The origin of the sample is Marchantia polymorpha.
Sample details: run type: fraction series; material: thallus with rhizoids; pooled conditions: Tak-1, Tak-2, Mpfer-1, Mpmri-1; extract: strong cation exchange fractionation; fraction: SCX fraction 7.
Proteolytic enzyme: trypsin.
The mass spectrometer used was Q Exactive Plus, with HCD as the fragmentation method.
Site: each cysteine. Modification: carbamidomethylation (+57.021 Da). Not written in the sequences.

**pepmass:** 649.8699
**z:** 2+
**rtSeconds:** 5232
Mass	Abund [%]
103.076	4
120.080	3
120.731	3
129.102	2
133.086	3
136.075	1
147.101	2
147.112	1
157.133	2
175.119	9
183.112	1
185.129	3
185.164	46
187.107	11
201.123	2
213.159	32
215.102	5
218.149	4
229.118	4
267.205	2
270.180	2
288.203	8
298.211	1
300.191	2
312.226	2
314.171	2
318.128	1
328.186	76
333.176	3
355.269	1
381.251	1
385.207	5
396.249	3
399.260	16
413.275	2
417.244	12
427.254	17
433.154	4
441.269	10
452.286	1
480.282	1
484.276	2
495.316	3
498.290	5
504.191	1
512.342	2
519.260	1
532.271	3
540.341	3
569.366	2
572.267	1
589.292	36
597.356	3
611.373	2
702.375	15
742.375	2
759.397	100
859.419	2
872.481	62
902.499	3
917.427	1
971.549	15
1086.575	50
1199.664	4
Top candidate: VLDVLGIGDELR
Confidence in the match: firm, 99%
Not ruled out: nothing close
Mods: none; Chemical formula: C57H99N15O19; Mass error: +0.8 ppm; Share of listed intensity explained: 88%; Bonds covered: 11 of 11; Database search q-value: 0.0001; From protein: FAD-binding domain-containing protein (AXG93_291s1230, A0A176VHK1); Location: 149-160; Species: Marchantia polymorpha; Neutral mass: 1297.725 Da; Order not shown by the fragments: none
Ions assigned:
759.397  y(7)
328.186  b(3)
872.481  y(8)
1086.575  y(10)
185.164  a(2)
589.292  y(5)
213.159  b(2)
427.254  b(4)
399.260  a(4)
702.375  y(6)
971.549  y(9)
417.244  y(3)
187.107  internal DV-CO
441.269  internal LDVL
175.119  y(1)
288.203  y(2)
215.102  internal DV
385.207  internal DVLG
229.118  internal LD
1199.664  y(11)
540.341  b(5)
532.271  y(4)
597.356  b(6)
742.375  y(7)-NH3
270.180  internal VLG
512.342  a(5)
201.123  internal LD-CO
300.191  a(3)
569.366  a(6)
572.267  y(5)-NH3